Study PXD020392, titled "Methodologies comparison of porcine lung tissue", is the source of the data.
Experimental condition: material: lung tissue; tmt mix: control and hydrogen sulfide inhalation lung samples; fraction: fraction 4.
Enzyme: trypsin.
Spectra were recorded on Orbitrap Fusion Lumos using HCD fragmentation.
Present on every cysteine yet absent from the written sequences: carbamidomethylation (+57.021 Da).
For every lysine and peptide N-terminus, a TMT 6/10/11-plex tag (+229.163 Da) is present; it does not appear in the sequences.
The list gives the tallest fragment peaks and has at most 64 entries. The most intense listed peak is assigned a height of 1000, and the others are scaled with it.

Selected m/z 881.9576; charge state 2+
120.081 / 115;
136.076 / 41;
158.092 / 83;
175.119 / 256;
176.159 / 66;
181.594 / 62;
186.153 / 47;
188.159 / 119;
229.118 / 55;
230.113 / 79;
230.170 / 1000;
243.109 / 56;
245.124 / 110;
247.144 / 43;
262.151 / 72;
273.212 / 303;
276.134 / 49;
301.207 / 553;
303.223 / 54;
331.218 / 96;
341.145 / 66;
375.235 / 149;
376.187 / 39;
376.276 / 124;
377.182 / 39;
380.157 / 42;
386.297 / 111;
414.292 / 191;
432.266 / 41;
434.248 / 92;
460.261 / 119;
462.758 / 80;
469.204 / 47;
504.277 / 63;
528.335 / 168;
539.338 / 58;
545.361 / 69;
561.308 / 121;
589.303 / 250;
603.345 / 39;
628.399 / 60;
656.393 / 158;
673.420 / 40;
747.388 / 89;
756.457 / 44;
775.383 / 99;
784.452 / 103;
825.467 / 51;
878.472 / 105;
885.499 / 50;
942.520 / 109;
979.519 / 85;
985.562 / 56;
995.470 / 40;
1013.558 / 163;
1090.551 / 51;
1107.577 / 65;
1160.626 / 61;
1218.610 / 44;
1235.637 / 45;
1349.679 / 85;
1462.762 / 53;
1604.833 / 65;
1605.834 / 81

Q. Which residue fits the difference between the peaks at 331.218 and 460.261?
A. The difference is 129.043, which corresponds to glutamate (E), residue mass 129.043.

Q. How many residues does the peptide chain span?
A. A total of 10 residues.

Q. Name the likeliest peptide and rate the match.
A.
  TEEWYGTQYK: almost certain

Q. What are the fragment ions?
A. 136.076 immonium Y | 230.170 intact tag | 303.223 a1 | 331.218 b1 | 376.276 y1 | 432.266 a2 | 460.261 b2 | 539.338 y2 | 561.308 a3 | 589.303 b3 | 747.388 a4 | 775.383 b4 | 825.467 y5 | 995.470 b6
Another precursor seems to contribute: AINQQTGAFVEISR/2 at m/z 881.99, with 175.119 y1 | 262.151 y2 | 375.235 y3 | 414.292 b2 | 504.277 y4 | 528.335 b3 | 603.345 y5 | 656.393 b4 | 784.452 b5 | 878.472 y8 | 885.499 b6 | 942.520 b7 | 979.519 y9 | 1013.558 b8 | 1107.577 y10 | 1160.626 b9 | 1235.637 y11 | 1349.679 y12 | 1462.762 y13